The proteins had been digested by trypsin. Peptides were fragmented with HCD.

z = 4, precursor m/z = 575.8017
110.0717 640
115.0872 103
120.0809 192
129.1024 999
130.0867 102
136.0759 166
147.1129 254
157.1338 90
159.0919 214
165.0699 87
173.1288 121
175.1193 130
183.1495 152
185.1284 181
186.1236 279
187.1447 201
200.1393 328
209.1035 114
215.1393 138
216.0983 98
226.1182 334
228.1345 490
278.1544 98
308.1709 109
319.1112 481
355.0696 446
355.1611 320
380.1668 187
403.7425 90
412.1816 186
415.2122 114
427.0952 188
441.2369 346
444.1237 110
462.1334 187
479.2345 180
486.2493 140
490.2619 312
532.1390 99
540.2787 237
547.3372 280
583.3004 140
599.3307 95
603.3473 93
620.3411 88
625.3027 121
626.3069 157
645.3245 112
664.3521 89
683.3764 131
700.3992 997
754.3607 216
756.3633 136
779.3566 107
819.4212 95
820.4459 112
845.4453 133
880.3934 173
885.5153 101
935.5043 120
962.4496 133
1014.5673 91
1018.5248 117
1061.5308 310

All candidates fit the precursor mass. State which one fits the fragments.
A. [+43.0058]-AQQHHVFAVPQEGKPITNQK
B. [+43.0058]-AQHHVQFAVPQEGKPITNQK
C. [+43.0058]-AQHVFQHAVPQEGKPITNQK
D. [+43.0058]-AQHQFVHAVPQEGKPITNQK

Choice C, [+43.0058]-AQHVFQHAVPQEGKPITNQK. Counting the matched b and y ions gives 9 for A, 10 for B, 13 for C and 11 for D.

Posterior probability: 99%
Annotated peaks: [(110.0717, "H immonium"), (120.0809, "F immonium"), (129.1024, "y1-18"), (130.0867, "y1-17"), (147.1129, "y1"), (308.1709, "int HAV"), (355.1611, "int PQE"), (380.1668, "b3"), (412.1816, "int PQEG"), (479.2345, "b4"), (490.2619, "y4"), (540.2787, "int PQEGK"), (603.3473, "y5"), (620.3411, "y11^2+"), (626.3069, "b5"), (683.3764, "y6-17"), (700.3992, "y6"), (754.3607, "b6"), (885.5153, "y8"), (962.4496, "b8"), (1014.5673, "y9"), (1061.5308, "b9")]